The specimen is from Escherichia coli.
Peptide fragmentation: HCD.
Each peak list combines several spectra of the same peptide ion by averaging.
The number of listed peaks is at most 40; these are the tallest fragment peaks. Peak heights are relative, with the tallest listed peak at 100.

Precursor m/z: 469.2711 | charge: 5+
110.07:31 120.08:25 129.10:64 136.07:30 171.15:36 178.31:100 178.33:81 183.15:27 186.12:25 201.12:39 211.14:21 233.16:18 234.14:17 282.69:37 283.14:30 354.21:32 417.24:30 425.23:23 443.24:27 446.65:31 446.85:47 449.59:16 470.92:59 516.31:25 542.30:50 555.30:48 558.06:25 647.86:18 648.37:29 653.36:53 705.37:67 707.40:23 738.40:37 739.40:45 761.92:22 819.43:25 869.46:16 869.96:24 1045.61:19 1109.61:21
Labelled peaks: 110.07 -> imm(H) | 183.15 -> a2 | 211.14 -> b2 | 417.24 -> y3 | 425.23 -> internal PLVD | 446.65 -> y20^5 | 446.85 -> y20^5 isotope | 516.31 -> y4 | 555.30 -> y9^2 | 647.86 -> y11^2 | 653.36 -> y5 | 705.37 -> y12^2 | 739.40 -> b14^2 | 761.92 -> y13^2 | 819.43 -> y14^2 | 1045.61 -> y9-64 | 1109.61 -> y9
Proposed peptide: LPGKPLVDIN(deam)GKPM(ox)IVHVLER 99%
Modified residues: deamidation on N10 and oxidation on M14
Elemental formula: C106H180N28O29S
Bond coverage: 11 of 20
Organism: Escherichia coli